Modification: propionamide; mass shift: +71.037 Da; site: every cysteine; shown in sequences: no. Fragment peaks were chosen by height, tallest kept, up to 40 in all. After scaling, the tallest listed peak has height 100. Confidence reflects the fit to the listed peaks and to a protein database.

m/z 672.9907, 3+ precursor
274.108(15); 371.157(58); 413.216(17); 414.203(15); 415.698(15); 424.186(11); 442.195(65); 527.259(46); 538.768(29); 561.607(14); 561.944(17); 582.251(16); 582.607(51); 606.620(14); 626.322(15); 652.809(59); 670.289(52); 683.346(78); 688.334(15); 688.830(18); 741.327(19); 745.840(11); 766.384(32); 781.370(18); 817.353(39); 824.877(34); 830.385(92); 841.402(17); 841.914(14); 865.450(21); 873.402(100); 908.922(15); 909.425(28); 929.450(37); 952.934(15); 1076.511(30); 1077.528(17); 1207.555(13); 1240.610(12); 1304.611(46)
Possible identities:
* ISAPSADAPMFVM[Oxidation]GVNHEK 0.99
Modifications: oxidation on M13; Calculated monoisotopic mass: 2015.9445 Da; Mass error: +2.9 ppm; Share of listed intensity explained: 79%; Bonds covered: 15 of 18; Source protein: Glyceraldehyde-3-phosphate dehydrogenase (GAPDH, P04406); Protein's organism: Homo sapiens; Specificity: one end was not made by the enzyme; Stretches of unproven order: I1-S2, H17-K19
Marked peaks: 371.157 PSAD internal, 413.216 y3, 415.698 y7^2+, 442.195 PSADA internal, 527.259 y4, 538.768 y9^2+, 582.607 y16^3+, 626.322 y5, 652.809 y11^2+, 683.346 y6, 688.334 y12^2+, 688.830 y12^2+ 13C, 745.840 y13^2+, 766.384 y7-64, 781.370 y14^2+, 824.877 y15^2+, 830.385 y7, 841.402 y16-64^2+, 865.450 y8-64, 873.402 y16^2+, 908.922 y17^2+, 909.425 y17^2+ 13C, 929.450 y8, 1076.511 y9, 1207.555 y10, 1240.610 y11-64, 1304.611 y11

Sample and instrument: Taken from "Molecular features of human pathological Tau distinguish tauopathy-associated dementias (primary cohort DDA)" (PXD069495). Taxonomy: Homo sapiens. The sample: material: cerebral cortex; clinical group: chronic traumatic encephalopathy; extract: sarkosyl-insoluble fraction. The digestion used trypsin. Recorded on timsTOF Pro.